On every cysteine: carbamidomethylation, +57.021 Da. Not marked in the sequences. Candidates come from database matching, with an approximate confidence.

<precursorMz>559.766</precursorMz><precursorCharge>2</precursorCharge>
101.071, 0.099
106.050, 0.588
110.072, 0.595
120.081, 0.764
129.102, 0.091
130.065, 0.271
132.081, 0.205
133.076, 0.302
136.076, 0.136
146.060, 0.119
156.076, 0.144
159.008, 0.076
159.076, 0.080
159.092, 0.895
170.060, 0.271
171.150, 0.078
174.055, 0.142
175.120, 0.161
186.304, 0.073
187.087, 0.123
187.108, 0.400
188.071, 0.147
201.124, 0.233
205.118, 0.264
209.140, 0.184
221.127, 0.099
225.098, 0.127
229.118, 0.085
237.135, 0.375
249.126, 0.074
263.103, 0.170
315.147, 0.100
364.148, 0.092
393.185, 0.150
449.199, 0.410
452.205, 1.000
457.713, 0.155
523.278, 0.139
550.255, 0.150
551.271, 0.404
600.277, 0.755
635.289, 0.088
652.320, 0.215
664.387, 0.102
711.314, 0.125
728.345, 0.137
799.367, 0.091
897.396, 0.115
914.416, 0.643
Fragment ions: 101.071 is imm Q, 106.050 is y1, 110.072 is imm H, 120.081 is imm F, 159.092 is imm W, 187.108 is y2-H2O, 201.124 is int VT, 205.118 is y2, 209.140 is int HV-CO, 237.135 is int HV, 263.103 is int FD, 315.147 is b2, 364.148 is int TFD, 449.199 is y4-H2O, 452.205 is b3, 457.713 is b7^2, 523.278 is a4, 550.255 is y5-H2O, 551.271 is b4, 635.289 is b5-NH3, 652.320 is b5, 897.396 is b7-NH3, 914.416 is b7
Ranked matches: {"WQHVTFDVS": 0.99}
Formula: C52H71N13O15
Monoisotopic mass: 1117.5193 Da
Bonds covered: 6 of 8
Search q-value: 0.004
Measured neutral mass: 1117.517 Da
Peptide ends: one end was not made by the enzyme
Order not fixed by the main ion series: W1-Q2, F6-D7

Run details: The protease here was trypsin. Setup: Orbitrap Fusion Lumos, HCD.